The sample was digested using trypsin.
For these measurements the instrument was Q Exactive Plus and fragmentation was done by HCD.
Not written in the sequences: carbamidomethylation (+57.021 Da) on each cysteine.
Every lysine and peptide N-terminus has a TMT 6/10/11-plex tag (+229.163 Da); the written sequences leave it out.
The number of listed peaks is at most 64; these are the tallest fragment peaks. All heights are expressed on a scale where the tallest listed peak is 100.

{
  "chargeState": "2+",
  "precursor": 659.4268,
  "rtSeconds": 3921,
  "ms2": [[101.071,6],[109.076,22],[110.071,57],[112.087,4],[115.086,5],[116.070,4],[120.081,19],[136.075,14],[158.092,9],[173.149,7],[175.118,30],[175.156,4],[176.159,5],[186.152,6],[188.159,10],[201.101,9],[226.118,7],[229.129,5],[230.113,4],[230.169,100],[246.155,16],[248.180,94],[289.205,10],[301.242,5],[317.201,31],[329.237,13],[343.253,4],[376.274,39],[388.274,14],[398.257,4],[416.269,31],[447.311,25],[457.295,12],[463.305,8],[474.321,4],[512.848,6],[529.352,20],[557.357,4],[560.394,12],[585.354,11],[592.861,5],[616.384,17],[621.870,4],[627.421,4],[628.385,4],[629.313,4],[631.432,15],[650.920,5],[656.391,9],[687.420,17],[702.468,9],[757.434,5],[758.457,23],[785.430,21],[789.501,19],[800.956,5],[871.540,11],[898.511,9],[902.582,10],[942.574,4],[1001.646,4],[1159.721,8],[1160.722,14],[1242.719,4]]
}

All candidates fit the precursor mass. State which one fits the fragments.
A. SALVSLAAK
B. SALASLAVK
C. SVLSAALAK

The peptide is SVLSAALAK (C).

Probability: 0.99
Interpreted peaks: int(SAA) (230.113) | tag ion (230.169) | a1+ (289.205) | b1+ (317.201) | y1+ (376.274) | a2+ (388.274) | b2-H2O+ (398.257) | b2+ (416.269) | y2+ (447.311) | b3+ (529.352) | y3+ (560.394) | b4+ (616.384) | y4+ (631.432) | b5+ (687.420) | y5+ (702.468) | b6+ (758.457) | y6+ (789.501) | b7+ (871.540) | y7+ (902.582) | b8+ (942.574) | y8+ (1001.646)